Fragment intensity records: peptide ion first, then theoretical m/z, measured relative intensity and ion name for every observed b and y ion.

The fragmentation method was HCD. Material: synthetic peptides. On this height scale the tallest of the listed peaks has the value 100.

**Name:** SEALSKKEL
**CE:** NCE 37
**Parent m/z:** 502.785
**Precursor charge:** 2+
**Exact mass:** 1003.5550
132.102,7% "y1"
217.082,100% "b2"
261.145,1% "y2"
288.119,38% "b3"
302.687,2% "y5++"
359.229,6% "y6++"
389.239,28% "y3"
394.747,9% "y7++"
401.203,2% "b4"
437.237,2% "b8++"
459.269,2% "y8++"
488.235,1% "b5"
517.334,12% "y4"
604.366,33% "y5"
717.451,12% "y6"
744.425,2% "b7"
788.488,17% "y7"
873.468,2% "b8"
917.530,1% "y8"

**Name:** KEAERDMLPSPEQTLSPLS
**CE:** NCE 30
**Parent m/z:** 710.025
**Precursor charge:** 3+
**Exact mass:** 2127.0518
106.050,10% "y1"
219.134,11% "y2"
258.145,2% "b2"
316.187,100% "y3"
403.219,25% "y4"
430.700,3% "b7++"
487.242,15% "b8++"
535.769,4% "b9++"
579.285,22% "b10++"
627.811,4% "b11++"
692.332,25% "b12++"
729.353,4% "b6"
756.362,51% "b13++"
806.885,42% "b14++"
860.393,6% "b7"
863.427,21% "b15++"
906.943,75% "b16++"
955.470,5% "b17++"
973.477,37% "b8"
1157.562,11% "b10"
1383.657,4% "b12"

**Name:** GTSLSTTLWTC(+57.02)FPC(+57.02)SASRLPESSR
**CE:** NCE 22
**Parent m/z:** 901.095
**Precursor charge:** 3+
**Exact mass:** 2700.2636
159.076,2% "b2"
175.119,1% "y1"
246.108,4% "b3"
359.193,6% "b4"
446.225,5% "b5"
466.251,2% "y8++"
545.286,1% "y10++"
547.272,3% "b6"
575.278,2% "y5"
648.320,4% "b7"
673.828,14% "y12++"
747.362,9% "y13++"
761.404,7% "b8"
827.377,19% "y14++"
877.901,57% "y15++"
947.483,5% "b9"
970.941,100% "y16++"
1027.483,41% "y17++"
1078.007,33% "y18++"
1128.530,26% "y19++"
1172.047,40% "y20++"
1228.589,3% "y21++"
1272.104,3% "y22++"

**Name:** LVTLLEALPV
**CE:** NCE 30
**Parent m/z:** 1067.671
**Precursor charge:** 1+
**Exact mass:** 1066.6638
213.160,100% "b2"
215.139,54% "y2"
314.207,18% "b3"
328.223,20% "y3"
399.260,60% "y4"
427.292,10% "b4"
528.303,16% "y5"
641.387,21% "y6"
669.418,9% "b6"
740.455,23% "b7"

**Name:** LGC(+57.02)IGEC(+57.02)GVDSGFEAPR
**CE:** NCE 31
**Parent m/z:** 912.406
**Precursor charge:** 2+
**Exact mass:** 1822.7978
171.113,6% "b2"
175.119,7% "y1"
272.172,29% "y2"
331.143,100% "b3"
343.209,29% "y3"
444.228,7% "b4"
472.251,10% "y4"
501.249,2% "b5"
619.320,4% "y5"
630.292,6% "b6"
662.285,2% "y12++"
676.341,14% "y6"
747.338,5% "y14++"
763.373,41% "y7"
790.322,2% "b7"
827.353,3% "y15++"
878.400,38% "y8"
977.469,8% "y9"
1034.490,39% "y10"
1061.439,2% "b10"
1194.521,45% "y11"
1323.563,16% "y12"
1380.585,81% "y13"
1493.669,12% "y14"

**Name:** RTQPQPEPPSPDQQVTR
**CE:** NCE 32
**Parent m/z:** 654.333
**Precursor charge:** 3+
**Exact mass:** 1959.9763
175.119,4% "y1"
242.137,3% "b4++"
276.167,2% "y2"
354.693,42% "b6++"
375.235,2% "y3"
422.220,37% "y7++"
465.736,5% "y8++"
467.741,14% "b8++"
483.267,42% "b4"
503.294,3% "y4"
514.262,43% "y9++"
559.783,2% "b10++"
627.310,12% "y11++"
631.352,15% "y5"
665.823,6% "b12++"
708.379,87% "b6"
746.379,6% "y6"
843.416,41% "b15++"
843.432,41% "y7"
930.464,11% "y8"
934.474,34% "b8"
1027.517,100% "y9"
1118.559,2% "b10"
1253.612,22% "y11"

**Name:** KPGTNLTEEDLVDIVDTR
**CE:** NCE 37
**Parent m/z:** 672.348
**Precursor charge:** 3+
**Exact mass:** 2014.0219
175.119,11% "y1"
226.155,3% "b2"
276.167,100% "y2"
283.176,1% "b3"
356.703,1% "b7++"
384.224,2% "b4"
391.194,11% "y3"
409.224,1% "y7++"
421.224,1% "b8++"
485.746,1% "b9++"
490.262,22% "y4"
498.267,6% "b5"
543.259,5% "b10++"
599.801,1% "b11++"
603.346,34% "y5"
611.351,12% "b6"
712.399,10% "b7"
718.373,78% "y6"
817.441,28% "y7"
841.441,11% "b8"
930.525,4% "y8"
970.484,4% "b9"
1045.552,3% "y9"
1085.511,38% "b10"
1174.595,1% "y10"
1198.595,12% "b11"
1297.663,1% "b12"
1303.638,1% "y11"
1412.690,2% "b13"

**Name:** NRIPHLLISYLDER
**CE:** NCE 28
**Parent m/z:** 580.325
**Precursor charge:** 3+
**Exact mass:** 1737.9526
175.119,5% "y1"
241.148,1% "b4++"
266.640,1% "y4++"
271.151,2% "b2"
304.162,41% "y2"
309.677,85% "b5++"
348.172,1% "y5++"
366.219,100% "b6++"
384.235,6% "b3"
419.188,4% "y3"
422.761,83% "b7++"
448.230,1% "y7++"
479.303,23% "b8++"
481.288,4% "b4"
504.772,1% "y8++"
522.819,11% "b9++"
532.273,11% "y4"
561.314,1% "y9++"
604.351,2% "b10++"
618.347,30% "b5"
629.843,1% "y10++"
660.893,2% "b11++"
678.370,1% "y11++"
695.336,12% "y5"
718.406,13% "b12++"
731.431,6% "b6"
782.368,41% "y6"
782.928,1% "b13++"
844.515,4% "b7"
895.452,33% "y7"
957.599,1% "b8"
1008.536,21% "y8"
1044.631,1% "b9"
1121.620,4% "y9"

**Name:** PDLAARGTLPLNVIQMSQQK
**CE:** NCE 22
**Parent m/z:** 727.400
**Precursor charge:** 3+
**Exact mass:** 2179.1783
147.113,15% "y1"
213.087,6% "b2"
275.171,9% "y2"
326.171,5% "b3"
375.184,6% "y6++"
403.230,9% "y3"
431.726,18% "y7++"
448.253,13% "b9++"
481.260,4% "y8++"
490.262,24% "y4"
496.780,18% "b10++"
538.282,6% "y9++"
553.322,15% "b11++"
610.343,64% "b12++"
621.302,34% "y5"
643.350,39% "y11++"
659.878,100% "b13++"
716.420,35% "b14++"
749.361,58% "y6"
780.449,28% "b15++"
845.969,10% "b16++"
862.445,54% "y7"
895.500,29% "b9"
928.015,6% "y17++"
1075.556,14% "y9"
1105.636,7% "b11"

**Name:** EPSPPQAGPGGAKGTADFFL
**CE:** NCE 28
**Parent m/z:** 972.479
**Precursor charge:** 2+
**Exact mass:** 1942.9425
132.102,2% "y1"
227.103,7% "b2"
279.170,30% "y2"
314.135,4% "b3"
411.187,7% "b4"
426.239,3% "y3"
636.299,6% "b6"
654.833,2% "y14++"
702.349,2% "b16++"
707.336,11% "b7"
759.863,7% "b17++"
767.388,13% "y16++"
815.915,100% "y17++"
859.431,5% "y18++"
898.467,11% "y8"
906.931,2% "b19++"
907.957,4% "y19++"
918.432,3% "b10"
969.504,2% "y9"
1026.526,5% "y10"
1046.490,5% "b12"
1174.585,2% "b13"
1180.600,21% "y12"
1237.621,42% "y13"
1308.658,20% "y14"
1403.691,3% "b16"
1436.717,3% "y15"
1533.770,17% "y16"
1630.822,7% "y17"

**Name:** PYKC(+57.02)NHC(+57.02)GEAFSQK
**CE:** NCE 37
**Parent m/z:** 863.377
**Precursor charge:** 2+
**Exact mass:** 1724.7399
147.113,44% "y1"
261.123,52% "b2"
275.171,25% "y2"
362.203,100% "y3"
389.218,24% "b3"
509.272,42% "y4"
549.249,30% "b4"
580.309,46% "y5"
609.245,26% "b10++"
766.373,38% "y7"
800.351,33% "b6"
926.404,56% "y8"
1063.463,41% "y9"
1146.446,28% "b9"
1337.536,25% "y11"

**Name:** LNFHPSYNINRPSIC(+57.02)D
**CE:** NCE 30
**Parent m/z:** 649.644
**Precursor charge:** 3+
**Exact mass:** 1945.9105
134.045,40% "y1"
228.134,28% "b2"
294.075,100% "y2"
375.203,13% "b3"
487.230,6% "b8++"
487.740,5% "y8++"
512.262,65% "b4"
543.772,6% "b9++"
591.244,15% "y5"
609.314,5% "b5"
678.844,24% "b11++"
696.346,4% "b6"
718.335,5% "y12++"
747.345,19% "y6"
770.886,79% "b13++"
827.428,58% "b14++"
859.410,9% "b7"
860.399,6% "y14++"
861.388,57% "y7"
907.444,14% "b15++"
973.453,45% "b8"
974.472,28% "y8"
1086.537,6% "b9"
1088.515,4% "y9"
1435.663,7% "y12"